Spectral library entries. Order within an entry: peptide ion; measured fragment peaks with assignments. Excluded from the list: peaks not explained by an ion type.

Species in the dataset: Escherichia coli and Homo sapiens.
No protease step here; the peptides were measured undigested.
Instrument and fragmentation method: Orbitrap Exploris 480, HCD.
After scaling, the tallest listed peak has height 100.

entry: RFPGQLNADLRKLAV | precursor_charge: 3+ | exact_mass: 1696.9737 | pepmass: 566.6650
- (1112.680,8.6) = y10
- (885.553,28.4) = y8
- (813.437,12.6) = b7
- (791.456,13.1) = b14++ iso1
- (790.955,9.0) = b14++
- (755.441,11.7) = b13++
- (698.895,22.7) = b12++
- (690.382,11.8) = b12-NH3++
- (586.310,100.0) = b5
- (560.991,13.4) = precursor-NH3+++
- (558.317,11.3) = a5
- (458.252,27.6) = b4
- (350.248,24.3) = y6++
- (304.178,17.7) = b2
- (293.659,11.9) = b5++
- (189.124,19.4) = y2
- (120.081,30.9) = imm. F
- (118.086,14.6) = y1
Confidence in the match: 99%